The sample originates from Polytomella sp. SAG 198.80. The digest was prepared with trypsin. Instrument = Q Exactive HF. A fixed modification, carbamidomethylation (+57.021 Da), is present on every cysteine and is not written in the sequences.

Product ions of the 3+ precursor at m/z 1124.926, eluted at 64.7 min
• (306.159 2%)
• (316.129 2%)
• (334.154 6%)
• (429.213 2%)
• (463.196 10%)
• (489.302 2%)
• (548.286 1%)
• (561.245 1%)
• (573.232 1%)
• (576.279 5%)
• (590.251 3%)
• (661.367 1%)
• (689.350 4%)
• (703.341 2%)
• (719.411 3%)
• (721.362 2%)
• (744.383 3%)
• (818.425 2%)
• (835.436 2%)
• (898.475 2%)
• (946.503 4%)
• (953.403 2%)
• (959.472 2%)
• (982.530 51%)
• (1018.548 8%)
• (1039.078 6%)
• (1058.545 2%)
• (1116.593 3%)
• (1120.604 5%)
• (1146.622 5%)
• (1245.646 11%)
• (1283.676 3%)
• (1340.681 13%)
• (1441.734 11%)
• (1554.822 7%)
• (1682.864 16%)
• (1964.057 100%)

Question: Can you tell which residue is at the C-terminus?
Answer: Lysine [K].

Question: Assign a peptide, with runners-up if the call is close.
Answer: FWELLQTNTYIPALGALTGHQAVEMVTAGLK (prob. 0.99)

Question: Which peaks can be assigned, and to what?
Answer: 306.159 = a2, 316.129 = internal WE, 334.154 = b2, 429.213 = internal WEL, 463.196 = b3, 489.302 = y5, 548.286 = a4, 576.279 = b4, 719.411 = y7, 898.475 = y18++, 982.530 = y20++, 1018.548 = y10, 1039.078 = y21++, 1120.604 = y22++, 1146.622 = y11, 1283.676 = y12, 1340.681 = y13, 1441.734 = y14, 1554.822 = y15, 1682.864 = y17, 1964.057 = y20

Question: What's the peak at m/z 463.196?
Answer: That's b3 at m/z 463.196, in other words the first 3 residues (FWE), charge 1+.

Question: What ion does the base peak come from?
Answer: The signal at m/z 1964.057 corresponds to y20, namely the last 20 residues (PALGALTGHQAVEMVTAGLK), charge 1+.

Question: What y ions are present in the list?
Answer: y5, y7, y10, y11, y12, y13, y14, y15, y17, y18, y20, y21 and y22.

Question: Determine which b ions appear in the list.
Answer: b2, b3 and b4.